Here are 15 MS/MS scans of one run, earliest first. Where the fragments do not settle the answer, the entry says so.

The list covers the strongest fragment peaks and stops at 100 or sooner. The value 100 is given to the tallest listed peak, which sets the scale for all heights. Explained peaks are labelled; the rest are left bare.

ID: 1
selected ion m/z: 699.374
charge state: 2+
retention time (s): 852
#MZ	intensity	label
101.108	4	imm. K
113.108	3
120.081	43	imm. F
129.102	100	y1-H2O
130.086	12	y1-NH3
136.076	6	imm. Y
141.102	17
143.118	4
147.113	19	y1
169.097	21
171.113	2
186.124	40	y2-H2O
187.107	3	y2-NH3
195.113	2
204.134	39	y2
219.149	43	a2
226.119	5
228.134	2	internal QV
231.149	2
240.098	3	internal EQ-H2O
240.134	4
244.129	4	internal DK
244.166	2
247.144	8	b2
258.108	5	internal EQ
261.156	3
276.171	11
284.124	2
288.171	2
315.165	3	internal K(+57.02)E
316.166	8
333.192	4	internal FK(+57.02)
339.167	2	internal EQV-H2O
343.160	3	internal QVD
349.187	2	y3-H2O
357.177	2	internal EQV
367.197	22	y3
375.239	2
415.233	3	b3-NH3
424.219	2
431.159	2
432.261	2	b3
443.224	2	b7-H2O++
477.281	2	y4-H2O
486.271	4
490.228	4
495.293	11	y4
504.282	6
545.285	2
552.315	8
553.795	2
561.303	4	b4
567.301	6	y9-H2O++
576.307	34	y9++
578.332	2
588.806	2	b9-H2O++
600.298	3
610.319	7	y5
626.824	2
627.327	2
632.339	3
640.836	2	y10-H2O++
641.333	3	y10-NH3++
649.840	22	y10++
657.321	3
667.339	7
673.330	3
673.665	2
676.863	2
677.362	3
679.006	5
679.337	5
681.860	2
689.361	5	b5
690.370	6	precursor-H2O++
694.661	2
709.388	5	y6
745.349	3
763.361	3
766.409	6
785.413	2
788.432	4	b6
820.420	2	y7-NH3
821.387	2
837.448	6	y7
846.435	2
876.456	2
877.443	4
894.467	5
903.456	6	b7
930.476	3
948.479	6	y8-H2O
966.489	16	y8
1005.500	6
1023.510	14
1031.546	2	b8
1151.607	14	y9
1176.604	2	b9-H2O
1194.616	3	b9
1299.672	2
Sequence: VFK(+57.02)EQVDKYGK
Probability: 0.30
Next best: VFKEQVD(+57.02)KYGK (0.05)
These differ only in where the modification sits.

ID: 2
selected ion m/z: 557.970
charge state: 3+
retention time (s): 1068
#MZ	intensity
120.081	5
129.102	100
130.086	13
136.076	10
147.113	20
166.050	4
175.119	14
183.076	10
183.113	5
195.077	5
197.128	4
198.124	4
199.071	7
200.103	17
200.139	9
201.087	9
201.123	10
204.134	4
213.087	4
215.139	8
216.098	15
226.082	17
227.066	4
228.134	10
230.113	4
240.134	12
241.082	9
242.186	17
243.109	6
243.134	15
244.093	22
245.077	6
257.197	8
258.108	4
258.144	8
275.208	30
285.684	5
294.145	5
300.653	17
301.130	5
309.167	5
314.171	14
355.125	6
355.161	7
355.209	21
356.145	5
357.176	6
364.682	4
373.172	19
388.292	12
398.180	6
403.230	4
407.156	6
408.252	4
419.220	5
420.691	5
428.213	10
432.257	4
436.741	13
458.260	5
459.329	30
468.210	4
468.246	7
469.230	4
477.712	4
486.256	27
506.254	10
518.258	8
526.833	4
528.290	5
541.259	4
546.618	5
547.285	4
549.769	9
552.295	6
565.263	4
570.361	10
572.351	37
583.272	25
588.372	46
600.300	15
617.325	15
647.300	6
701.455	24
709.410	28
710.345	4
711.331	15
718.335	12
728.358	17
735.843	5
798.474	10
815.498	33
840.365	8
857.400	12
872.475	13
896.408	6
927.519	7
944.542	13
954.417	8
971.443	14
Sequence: none found

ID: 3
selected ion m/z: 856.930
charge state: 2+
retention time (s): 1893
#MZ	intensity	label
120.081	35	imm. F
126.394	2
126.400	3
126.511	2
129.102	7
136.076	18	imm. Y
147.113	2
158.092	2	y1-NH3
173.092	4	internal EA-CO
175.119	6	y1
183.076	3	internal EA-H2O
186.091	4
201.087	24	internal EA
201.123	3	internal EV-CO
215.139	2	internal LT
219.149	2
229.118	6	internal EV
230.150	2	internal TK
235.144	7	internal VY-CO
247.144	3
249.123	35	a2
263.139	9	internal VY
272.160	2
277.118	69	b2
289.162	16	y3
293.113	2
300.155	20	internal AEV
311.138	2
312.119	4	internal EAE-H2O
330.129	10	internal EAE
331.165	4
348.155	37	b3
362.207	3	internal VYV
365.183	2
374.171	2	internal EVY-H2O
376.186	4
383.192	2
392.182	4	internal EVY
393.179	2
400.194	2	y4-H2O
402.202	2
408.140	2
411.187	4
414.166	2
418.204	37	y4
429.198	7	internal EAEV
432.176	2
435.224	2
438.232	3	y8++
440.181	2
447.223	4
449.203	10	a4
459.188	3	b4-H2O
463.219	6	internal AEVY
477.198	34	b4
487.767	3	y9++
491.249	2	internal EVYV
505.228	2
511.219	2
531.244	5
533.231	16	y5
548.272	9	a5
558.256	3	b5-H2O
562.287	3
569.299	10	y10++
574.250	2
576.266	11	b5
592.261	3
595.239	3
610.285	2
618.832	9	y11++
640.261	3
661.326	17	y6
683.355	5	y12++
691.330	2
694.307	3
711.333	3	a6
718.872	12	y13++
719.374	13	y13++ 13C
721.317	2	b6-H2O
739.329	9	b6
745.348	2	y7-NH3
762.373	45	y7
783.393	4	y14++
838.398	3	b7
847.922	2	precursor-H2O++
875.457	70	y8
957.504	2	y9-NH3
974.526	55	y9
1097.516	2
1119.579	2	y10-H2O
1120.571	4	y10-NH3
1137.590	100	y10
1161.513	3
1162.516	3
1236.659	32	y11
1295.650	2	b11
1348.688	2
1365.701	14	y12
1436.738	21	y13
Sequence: FEAEVYVLTKDEGGR
Probability: 0.75

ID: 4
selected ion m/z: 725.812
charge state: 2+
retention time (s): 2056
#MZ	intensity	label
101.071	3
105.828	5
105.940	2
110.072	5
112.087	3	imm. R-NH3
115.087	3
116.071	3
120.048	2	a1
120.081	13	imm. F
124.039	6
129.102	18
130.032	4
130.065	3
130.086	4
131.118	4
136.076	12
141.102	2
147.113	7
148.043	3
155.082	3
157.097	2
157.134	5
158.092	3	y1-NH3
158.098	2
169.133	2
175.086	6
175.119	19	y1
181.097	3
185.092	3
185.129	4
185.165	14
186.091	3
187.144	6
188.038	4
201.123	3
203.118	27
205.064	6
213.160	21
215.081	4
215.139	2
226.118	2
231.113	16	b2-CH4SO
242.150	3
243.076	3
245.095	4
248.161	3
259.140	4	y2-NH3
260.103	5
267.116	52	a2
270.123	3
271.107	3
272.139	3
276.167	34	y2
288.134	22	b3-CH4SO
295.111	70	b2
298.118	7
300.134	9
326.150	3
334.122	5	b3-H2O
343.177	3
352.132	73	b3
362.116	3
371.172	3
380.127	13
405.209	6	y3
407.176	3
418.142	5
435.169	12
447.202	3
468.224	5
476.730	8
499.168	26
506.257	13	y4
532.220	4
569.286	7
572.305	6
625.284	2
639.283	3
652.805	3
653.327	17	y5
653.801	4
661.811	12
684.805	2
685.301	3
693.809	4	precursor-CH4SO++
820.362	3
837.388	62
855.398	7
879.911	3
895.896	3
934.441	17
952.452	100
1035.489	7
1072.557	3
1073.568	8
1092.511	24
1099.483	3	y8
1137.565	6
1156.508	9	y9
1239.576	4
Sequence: M(+15.99)FGMPW(+31.99)FTETR
Probability: 0.55
Next best: M(+15.99)FGM(+31.99)PWFTETR (0.30); MFGM(+31.99)PW(+15.99)FTETR (0.05)
These differ only in where the modification sits.

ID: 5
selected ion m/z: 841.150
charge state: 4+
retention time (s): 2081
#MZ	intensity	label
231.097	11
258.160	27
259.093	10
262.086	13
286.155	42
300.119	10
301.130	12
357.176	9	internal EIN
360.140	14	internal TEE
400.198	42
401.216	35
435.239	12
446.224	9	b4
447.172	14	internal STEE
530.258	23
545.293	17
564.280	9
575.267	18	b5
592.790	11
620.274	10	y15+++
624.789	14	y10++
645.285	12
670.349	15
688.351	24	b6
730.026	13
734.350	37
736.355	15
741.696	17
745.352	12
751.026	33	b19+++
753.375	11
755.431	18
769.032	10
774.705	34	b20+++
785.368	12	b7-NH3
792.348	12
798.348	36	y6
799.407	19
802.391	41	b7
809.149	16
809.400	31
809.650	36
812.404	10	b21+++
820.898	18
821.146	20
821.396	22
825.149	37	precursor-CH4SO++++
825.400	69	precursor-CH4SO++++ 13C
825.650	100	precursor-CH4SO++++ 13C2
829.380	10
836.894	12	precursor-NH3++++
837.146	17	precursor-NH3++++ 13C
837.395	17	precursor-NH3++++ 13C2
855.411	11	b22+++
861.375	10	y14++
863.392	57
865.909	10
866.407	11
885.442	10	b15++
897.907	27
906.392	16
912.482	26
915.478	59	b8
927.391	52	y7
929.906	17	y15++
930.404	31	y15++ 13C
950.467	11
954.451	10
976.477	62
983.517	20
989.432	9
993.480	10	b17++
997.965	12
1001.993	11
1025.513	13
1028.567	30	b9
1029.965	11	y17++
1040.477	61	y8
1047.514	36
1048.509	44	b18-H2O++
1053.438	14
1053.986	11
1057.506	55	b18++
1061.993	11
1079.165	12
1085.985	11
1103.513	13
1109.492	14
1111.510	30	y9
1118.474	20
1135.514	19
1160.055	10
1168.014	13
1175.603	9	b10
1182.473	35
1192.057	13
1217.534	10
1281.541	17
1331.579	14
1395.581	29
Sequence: KSTEEINILM(+15.99)QSIHEESQHAIESM(+31.99)EIMR
Probability: 0.50
Next best: KSTEEINILM(+15.99)QSIHEESQHAIESMEIM(+31.99)R (0.35)
These differ only in where the modification sits.

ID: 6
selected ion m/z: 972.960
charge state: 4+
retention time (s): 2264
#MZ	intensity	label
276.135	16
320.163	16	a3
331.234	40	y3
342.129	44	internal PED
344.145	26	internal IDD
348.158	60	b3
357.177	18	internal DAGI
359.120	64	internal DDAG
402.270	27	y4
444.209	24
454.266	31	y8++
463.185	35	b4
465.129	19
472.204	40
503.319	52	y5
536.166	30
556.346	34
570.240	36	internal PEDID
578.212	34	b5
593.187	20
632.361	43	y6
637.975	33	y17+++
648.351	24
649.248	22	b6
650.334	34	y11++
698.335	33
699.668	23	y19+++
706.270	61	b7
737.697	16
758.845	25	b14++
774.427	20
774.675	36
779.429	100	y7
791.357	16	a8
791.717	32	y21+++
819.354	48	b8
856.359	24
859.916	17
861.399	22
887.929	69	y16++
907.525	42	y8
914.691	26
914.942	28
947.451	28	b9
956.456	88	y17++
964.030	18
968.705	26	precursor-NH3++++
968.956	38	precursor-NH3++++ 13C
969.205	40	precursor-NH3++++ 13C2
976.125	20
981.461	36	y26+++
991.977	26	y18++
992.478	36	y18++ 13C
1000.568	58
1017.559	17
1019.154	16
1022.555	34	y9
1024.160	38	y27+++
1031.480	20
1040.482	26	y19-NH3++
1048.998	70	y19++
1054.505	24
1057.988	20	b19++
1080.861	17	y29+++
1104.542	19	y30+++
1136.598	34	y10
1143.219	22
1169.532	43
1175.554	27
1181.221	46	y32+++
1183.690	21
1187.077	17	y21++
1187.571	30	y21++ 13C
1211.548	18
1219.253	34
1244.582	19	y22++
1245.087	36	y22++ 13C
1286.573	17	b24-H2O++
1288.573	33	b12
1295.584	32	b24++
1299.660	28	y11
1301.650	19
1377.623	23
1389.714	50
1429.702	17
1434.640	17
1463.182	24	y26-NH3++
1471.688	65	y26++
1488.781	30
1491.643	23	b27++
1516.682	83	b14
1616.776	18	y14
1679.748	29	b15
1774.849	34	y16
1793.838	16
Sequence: M(+31.99)AIDDAGIKPEDIDYINAHGTSTEYNDKFETAAIK
Probability: 0.90

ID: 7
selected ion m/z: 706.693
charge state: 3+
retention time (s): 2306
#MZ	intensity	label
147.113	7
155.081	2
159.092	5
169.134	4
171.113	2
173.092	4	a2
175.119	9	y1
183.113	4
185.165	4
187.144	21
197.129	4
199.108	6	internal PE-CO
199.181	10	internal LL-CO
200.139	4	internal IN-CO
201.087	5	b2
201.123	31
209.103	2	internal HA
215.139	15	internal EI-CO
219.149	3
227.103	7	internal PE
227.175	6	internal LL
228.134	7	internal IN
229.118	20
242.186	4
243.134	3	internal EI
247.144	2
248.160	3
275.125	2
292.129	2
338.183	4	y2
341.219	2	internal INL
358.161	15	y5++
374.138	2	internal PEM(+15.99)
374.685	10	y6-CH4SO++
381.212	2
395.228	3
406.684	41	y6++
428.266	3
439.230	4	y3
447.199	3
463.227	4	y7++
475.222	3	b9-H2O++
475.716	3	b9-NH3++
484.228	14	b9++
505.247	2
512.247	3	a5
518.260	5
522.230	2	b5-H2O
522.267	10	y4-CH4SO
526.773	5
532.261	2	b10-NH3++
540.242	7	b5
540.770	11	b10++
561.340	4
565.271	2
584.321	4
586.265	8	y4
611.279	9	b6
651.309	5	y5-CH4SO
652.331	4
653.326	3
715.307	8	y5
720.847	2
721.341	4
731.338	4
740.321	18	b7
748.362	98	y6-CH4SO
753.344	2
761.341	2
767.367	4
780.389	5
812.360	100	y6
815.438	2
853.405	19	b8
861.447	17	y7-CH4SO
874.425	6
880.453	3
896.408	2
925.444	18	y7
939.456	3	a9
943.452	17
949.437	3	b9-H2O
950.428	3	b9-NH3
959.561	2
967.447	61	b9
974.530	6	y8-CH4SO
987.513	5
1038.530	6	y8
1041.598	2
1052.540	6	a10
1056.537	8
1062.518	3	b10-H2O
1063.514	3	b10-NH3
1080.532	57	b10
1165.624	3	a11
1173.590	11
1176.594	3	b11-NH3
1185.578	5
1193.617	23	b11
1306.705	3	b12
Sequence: AQ(+0.98)TTHAEINLLIPEM(+15.99)TYR
Probability: 0.98

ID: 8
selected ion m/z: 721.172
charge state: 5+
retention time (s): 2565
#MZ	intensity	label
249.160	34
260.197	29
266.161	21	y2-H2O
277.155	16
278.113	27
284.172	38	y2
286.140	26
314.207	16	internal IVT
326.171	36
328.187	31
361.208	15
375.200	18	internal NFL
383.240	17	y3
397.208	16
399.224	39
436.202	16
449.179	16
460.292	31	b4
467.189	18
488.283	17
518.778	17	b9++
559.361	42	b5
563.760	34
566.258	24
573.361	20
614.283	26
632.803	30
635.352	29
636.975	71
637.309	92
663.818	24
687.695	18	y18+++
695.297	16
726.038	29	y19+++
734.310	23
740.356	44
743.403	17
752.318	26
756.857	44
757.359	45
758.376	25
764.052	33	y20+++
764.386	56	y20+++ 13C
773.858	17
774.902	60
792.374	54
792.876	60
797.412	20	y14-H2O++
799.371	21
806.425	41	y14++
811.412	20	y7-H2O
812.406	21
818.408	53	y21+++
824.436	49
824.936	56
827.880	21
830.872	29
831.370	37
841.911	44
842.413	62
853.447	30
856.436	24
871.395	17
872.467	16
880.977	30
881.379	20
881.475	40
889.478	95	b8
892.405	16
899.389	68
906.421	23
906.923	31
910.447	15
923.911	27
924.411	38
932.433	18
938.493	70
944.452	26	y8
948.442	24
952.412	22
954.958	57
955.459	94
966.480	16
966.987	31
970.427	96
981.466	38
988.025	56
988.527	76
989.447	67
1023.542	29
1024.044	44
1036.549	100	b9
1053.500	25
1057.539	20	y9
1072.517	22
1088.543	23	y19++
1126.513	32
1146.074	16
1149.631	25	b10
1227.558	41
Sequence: KAFIVTDNFLYNN(+0.98)GYTKPITDKLDEM(+15.99)GIVHK
Probability: 0.75
Next best: KAFIVTDNFLYN(+0.98)NGYTKPITDKLDEM(+15.99)GIVHK (0.05)
These differ only in where the modification sits.

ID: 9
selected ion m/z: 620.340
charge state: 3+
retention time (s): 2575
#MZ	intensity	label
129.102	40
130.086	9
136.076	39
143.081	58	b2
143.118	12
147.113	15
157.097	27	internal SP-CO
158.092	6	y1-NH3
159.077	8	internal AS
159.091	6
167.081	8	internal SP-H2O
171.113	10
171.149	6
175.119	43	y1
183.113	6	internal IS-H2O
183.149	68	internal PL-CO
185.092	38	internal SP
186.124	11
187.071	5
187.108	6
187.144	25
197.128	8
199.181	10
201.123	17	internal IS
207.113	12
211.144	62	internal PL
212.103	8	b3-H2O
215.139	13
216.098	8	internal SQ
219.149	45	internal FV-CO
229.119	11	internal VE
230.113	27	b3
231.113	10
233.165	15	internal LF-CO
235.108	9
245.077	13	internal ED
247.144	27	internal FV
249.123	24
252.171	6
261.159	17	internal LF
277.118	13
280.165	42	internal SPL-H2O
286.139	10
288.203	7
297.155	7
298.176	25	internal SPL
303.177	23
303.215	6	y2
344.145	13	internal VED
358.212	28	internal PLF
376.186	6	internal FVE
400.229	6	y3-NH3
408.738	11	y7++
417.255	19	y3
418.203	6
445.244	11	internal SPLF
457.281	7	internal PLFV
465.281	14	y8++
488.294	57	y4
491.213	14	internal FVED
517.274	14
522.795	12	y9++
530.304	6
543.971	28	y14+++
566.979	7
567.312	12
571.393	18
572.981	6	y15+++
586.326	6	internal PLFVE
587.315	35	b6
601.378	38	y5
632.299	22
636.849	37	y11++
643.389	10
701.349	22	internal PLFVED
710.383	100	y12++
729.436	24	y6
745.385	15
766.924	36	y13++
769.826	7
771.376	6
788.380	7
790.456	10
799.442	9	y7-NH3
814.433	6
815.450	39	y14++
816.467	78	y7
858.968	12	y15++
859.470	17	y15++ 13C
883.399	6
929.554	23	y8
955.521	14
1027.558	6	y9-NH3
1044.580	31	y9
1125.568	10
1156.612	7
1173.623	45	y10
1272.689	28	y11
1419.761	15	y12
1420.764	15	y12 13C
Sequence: AASPLFVEDISQIANKR
Probability: 0.99

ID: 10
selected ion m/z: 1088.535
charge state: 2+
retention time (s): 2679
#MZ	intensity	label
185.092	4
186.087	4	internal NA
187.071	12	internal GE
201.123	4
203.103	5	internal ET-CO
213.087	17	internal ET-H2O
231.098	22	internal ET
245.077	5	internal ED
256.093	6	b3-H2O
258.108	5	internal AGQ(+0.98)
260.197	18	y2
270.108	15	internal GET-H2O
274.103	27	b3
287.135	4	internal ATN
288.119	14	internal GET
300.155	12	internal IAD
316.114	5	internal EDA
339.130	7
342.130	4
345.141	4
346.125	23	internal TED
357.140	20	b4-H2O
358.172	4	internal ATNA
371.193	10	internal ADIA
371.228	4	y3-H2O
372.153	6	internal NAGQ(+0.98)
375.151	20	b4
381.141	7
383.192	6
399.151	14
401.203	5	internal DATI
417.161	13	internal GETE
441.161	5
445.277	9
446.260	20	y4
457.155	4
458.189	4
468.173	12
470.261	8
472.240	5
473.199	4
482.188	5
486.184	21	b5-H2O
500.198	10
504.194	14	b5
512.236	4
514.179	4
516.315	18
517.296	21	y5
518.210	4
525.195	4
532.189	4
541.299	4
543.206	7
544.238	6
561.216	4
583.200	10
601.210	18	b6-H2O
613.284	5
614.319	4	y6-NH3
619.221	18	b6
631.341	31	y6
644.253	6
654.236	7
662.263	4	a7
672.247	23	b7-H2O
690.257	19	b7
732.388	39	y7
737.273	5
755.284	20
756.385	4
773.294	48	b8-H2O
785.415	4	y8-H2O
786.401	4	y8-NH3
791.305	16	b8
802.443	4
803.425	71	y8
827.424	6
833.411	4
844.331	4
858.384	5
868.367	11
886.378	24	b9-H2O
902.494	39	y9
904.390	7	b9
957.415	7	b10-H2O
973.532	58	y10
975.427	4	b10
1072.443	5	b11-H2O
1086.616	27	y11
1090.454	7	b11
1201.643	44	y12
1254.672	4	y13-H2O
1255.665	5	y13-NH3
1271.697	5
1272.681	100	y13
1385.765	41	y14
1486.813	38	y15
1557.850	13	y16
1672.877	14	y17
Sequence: SGETEDATIADIAVATNAGQ(+0.98)IK
Probability: 0.75
Next best: SGETEDATIADIAVATN(+0.98)AGQIK (0.20)
These differ only in where the modification sits.

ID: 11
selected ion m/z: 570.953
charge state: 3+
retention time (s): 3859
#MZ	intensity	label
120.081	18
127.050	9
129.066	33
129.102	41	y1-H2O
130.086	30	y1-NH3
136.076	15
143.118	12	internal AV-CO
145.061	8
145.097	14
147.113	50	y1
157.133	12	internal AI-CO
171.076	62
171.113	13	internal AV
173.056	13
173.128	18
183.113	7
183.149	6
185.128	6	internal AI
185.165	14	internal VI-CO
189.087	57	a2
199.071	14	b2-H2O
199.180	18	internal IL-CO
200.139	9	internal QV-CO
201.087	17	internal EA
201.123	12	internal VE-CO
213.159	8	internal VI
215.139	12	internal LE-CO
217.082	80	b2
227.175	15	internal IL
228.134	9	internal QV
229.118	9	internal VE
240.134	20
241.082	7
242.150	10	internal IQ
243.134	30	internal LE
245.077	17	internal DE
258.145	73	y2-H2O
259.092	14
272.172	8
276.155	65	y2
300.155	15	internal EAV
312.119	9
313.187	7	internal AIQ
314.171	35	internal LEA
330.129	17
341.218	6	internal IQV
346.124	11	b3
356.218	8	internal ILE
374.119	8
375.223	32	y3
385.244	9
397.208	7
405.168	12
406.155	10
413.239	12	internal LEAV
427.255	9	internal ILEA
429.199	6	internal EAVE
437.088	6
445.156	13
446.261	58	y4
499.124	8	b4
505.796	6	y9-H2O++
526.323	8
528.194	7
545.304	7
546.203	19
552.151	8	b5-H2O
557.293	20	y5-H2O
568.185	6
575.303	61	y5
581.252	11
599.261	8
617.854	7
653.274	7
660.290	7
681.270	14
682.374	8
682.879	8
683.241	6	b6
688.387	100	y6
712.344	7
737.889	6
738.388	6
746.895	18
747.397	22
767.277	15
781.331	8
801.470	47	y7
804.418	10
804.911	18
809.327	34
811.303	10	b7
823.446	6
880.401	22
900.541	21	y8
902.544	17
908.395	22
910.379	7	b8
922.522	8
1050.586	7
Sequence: TDEEAIQVILEAVEK and an aluminium ion in place of three protons (+23.958 Da), position not fixed by the fragments
Probability: 0.90

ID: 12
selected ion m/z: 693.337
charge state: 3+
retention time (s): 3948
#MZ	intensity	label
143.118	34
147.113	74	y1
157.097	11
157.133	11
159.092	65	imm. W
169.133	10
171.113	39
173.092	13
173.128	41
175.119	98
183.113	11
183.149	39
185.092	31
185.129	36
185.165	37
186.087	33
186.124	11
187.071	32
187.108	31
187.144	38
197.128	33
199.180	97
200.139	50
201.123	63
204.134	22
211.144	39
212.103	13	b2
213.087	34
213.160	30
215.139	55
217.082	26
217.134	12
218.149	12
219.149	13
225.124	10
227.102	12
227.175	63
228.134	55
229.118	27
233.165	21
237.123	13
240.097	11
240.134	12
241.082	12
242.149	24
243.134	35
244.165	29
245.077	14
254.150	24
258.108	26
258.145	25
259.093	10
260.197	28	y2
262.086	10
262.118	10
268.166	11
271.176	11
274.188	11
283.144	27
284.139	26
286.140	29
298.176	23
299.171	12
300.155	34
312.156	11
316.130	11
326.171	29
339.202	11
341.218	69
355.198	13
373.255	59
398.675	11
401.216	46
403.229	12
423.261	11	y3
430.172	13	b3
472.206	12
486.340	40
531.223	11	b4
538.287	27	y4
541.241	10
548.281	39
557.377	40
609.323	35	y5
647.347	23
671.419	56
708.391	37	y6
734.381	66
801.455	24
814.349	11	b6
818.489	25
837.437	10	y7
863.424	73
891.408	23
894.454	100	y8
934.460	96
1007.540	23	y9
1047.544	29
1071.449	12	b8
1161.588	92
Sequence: NPW(+31.99)TPWQELGEVADYLK
Probability: 0.90

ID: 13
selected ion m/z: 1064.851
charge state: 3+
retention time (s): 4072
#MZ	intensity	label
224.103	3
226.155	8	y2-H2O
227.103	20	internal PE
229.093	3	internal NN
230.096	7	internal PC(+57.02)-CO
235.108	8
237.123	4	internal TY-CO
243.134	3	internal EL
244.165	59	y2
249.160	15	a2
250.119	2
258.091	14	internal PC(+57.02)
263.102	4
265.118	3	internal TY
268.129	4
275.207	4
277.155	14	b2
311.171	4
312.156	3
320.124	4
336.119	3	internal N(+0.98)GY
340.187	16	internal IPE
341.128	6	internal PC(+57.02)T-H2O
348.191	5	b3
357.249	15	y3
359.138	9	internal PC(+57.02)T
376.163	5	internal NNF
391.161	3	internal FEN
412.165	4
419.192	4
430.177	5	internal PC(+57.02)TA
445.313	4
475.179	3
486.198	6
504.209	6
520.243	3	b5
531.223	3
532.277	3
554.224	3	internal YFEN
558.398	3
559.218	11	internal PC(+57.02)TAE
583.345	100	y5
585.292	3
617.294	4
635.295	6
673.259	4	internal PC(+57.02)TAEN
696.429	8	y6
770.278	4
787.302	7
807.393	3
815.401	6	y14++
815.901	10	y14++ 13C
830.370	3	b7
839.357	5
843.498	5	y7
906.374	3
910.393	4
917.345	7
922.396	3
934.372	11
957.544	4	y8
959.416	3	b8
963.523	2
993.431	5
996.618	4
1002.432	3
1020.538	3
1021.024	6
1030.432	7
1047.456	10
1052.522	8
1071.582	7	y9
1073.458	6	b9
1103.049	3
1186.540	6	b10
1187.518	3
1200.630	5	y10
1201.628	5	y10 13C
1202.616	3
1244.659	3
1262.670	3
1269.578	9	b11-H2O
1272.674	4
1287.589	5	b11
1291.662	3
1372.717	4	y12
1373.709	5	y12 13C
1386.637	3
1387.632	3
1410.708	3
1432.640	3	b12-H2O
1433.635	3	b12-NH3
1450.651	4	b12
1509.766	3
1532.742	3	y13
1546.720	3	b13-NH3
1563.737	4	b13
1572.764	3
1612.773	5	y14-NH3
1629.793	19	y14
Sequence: YLAN(+0.98)GYFENITYLPC(+57.02)TAENNFIPELPK
Probability: 0.95

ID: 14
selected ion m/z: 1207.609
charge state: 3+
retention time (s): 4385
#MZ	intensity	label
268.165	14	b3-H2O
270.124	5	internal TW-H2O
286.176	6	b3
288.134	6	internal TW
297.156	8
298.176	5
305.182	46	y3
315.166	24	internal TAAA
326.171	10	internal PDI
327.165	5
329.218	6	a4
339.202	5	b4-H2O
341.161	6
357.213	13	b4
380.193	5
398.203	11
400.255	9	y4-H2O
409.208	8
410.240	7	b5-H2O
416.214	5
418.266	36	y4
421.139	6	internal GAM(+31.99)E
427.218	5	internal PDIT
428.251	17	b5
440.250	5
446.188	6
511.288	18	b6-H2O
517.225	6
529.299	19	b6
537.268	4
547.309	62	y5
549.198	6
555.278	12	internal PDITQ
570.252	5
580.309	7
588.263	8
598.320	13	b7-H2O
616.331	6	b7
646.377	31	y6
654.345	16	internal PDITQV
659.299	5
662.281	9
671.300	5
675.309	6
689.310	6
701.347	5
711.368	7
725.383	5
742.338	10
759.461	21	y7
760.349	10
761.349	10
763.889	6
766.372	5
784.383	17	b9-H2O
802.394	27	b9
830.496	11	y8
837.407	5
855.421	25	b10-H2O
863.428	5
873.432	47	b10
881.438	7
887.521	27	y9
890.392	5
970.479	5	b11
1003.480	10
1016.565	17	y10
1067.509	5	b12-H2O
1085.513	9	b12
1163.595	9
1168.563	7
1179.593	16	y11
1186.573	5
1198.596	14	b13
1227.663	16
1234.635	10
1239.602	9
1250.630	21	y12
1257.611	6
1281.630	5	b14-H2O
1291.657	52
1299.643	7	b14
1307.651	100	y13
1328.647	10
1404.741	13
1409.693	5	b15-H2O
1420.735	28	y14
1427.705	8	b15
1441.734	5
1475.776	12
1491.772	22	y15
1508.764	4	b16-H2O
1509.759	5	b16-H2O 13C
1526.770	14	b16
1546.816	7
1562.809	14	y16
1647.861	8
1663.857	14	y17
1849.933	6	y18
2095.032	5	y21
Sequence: ITAAATSGEAPDITQVGSTWTAAIGAM(+31.99)EGALVELTGK
Probability: 0.90

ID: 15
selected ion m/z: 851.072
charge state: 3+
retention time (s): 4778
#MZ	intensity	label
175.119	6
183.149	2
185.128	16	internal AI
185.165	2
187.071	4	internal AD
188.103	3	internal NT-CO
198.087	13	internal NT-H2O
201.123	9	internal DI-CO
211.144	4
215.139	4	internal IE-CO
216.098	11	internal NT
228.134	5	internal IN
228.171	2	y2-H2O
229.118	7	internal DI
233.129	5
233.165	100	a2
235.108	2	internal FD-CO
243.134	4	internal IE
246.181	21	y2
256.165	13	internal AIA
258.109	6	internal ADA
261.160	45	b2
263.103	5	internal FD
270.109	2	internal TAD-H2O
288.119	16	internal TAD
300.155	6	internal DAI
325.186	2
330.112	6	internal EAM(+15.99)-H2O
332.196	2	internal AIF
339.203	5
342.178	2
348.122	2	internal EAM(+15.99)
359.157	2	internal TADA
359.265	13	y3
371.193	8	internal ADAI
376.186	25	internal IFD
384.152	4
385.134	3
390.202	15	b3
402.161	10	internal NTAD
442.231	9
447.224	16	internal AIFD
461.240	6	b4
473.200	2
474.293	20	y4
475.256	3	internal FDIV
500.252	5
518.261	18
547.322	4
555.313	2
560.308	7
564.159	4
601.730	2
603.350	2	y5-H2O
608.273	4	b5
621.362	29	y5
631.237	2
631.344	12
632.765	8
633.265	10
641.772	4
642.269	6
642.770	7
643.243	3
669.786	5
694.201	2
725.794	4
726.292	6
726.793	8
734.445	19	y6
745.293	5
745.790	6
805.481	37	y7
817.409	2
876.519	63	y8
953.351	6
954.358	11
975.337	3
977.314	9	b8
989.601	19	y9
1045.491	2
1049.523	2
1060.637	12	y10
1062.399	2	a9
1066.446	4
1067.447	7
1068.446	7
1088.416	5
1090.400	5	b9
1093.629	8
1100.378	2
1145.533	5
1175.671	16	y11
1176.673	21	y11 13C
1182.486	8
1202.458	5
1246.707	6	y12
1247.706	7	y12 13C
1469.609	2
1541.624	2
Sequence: FIEAM(+15.99)DDDINTADAIAAIFDIVK and an aluminium ion in place of three protons (+23.958 Da), position not fixed by the fragments
Probability: 0.90

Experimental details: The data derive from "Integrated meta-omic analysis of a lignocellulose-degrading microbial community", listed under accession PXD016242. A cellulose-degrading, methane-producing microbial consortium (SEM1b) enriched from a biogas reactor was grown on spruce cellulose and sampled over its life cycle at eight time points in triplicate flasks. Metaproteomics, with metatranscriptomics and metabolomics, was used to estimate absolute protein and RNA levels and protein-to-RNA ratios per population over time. Sample conditions: organism: SEM1b microbial consortium (Ruminiclostridium thermocellum, Coprothermobacter proteolyticus, Methanothermobacter thermautotrophicus and others); material: cells from culture; medium: spruce cellulose medium; time: 23 h. Peptides were produced with trypsin as the protease. Run on Q Exactive, fragmented with HCD.